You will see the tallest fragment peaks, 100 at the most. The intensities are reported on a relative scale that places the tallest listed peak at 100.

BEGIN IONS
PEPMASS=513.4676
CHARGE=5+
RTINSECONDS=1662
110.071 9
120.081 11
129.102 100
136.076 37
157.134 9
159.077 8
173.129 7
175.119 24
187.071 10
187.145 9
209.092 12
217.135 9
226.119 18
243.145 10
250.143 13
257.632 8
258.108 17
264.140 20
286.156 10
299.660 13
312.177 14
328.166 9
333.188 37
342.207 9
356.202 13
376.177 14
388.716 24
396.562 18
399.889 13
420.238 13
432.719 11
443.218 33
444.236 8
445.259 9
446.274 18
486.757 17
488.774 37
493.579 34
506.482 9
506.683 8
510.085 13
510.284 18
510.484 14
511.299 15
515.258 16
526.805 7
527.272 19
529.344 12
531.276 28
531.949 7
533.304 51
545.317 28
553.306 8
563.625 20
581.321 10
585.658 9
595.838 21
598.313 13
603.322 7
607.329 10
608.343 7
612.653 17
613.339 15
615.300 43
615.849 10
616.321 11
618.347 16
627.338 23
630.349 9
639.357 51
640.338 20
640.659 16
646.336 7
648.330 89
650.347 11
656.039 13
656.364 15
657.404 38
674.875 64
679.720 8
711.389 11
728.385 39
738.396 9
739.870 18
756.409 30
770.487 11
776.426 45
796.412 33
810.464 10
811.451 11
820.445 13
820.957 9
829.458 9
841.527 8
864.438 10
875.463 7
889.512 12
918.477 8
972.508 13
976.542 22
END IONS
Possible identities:
- RWTGGGIVDHRQDIPFTLAMHR [99%]
Mods: none; Formula: C113H175N37O30S; Share of listed intensity explained: 23%; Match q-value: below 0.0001; Protein match: Lipoate-protein ligase A-like protein (Amuc_1526, B2ULG0); Protein positions: 82-103; Stretches of unproven order: R1-T3, V8-D13
Ion assignments: imm H = 110.071, imm F = 120.081, y1 = 175.119, y4^2 = 257.632, y2 = 312.177, y3 = 443.218, b3 = 444.236, y8^2 = 486.757, b13^3 = 493.579, b14^3 = 531.276, b15^3 = 563.625, b16^3 = 612.653, b6 = 615.300, y5 = 627.338, b17^3 = 646.336, y16^3 = 650.347, b7 = 728.385, b13^2 = 739.870, b14^2 = 796.412, y7 = 875.463, b16^2 = 918.477, y8 = 972.508
Probable co-eluting peptide: NKFHALVNKYASTLSIKDSLSAR, 5+, precursor 513.49. Ions: b2 = 243.145, y3 = 333.188, y4 = 446.274, b4 = 527.272, y5 = 533.304, b5 = 598.313, y6 = 648.330, y7 = 776.426, b7 = 810.464, y8 = 889.512, y9 = 976.542

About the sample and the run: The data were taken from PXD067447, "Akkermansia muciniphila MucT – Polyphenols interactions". Sample species: Akkermansia muciniphila ATCC BAA-835. Sample details: strain: MucT (ATCC BAA-835); material: cells; medium: basal medium; treatment: vehicle control; time: 21 h. Protease for the digest: trypsin. Measured on Orbitrap Exploris 480 (HCD).